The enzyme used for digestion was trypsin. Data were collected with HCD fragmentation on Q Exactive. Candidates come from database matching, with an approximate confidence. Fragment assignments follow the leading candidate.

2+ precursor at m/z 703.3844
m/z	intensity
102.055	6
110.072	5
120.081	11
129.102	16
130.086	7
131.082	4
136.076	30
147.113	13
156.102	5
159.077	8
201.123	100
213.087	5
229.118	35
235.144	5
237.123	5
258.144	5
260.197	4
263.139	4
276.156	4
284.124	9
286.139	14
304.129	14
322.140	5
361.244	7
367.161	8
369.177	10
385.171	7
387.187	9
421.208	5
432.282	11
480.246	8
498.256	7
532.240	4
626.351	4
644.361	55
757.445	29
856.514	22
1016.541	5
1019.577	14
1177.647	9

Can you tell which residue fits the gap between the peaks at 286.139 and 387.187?
The two peaks differ by 101.048; this matches threonine (T), residue mass 101.048.

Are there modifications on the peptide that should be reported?
Nope.

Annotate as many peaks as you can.
129.102 (y1-H2O+); 130.086 (y1-NH3+); 131.082 (int GT-CO); 136.076 (Y immonium); 147.113 (y1+); 159.077 (int GT); 201.123 (a2+); 213.087 (int PD); 229.118 (b2+); 235.144 (int YV-CO); 258.144 (a3+); 260.197 (y2+); 263.139 (int YV); 284.124 (int PDA); 286.139 (b3+); 304.129 (int GTY-H2O); 322.140 (int GTY); 361.244 (y3+); 369.177 (b4-H2O+); 385.171 (int PDAT); 387.187 (b4+); 421.208 (int GTYV); 432.282 (y4+); 498.256 (int PDATL); 532.240 (b5-H2O+); 626.351 (y6-H2O+); 644.361 (y6+); 757.445 (y7+); 856.514 (y8+); 1019.577 (y9+); 1177.647 (y11+)

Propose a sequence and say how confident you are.
* DIGTYVLPDATLK [secure, 99%]